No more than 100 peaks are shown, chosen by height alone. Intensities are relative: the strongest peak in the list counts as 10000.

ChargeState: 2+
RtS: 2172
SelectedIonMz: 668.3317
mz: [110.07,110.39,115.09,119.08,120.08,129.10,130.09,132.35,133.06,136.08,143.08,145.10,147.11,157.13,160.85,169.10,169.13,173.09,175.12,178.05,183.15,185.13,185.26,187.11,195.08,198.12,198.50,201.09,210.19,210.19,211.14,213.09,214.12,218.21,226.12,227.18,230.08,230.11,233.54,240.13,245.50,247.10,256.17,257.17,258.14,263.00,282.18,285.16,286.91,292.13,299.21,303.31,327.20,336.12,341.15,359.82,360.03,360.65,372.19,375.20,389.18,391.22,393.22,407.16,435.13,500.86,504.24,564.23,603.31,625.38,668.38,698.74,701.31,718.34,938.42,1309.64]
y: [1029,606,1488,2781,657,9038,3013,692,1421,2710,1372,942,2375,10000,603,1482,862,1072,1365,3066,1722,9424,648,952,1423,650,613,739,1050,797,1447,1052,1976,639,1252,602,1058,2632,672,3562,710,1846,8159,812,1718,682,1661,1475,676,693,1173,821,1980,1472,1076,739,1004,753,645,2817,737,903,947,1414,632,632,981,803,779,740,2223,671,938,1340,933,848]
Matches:
1. ALAAAGYDVEKNN (prob. 99%)
Modifications: none
Mass error: +1.6 ppm
Intensity explained: 42%
Bonds covered: 10 of 12
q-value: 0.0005
Annotated peaks: {"133.06": "y1+", "136.08": "immonium Y", "157.13": "a2+", "185.13": "b2+", "214.12": "internal AAA", "230.08": "y2-NH3+", "247.10": "y2+", "256.17": "b3+", "257.17": "b3+ isotope", "292.13": "internal AGY", "299.21": "a4+", "327.20": "b4+", "336.12": "internal GYD", "372.19": "internal EKN", "375.20": "y3+", "407.16": "internal AGYD", "504.24": "y4+", "603.31": "y5+", "701.31": "y6-NH3+", "718.34": "y6+", "938.42": "y8+"}

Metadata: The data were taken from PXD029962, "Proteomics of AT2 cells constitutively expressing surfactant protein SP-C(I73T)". Species sampled: Mus musculus. Experimental condition: strain: C57BL/6J; material: isolated lung alveolar type 2 cells; genotype: wild type (WT/CreERT). Proteolytic enzyme: trypsin. Mass spectrometer Q Exactive HF, fragmentation HCD.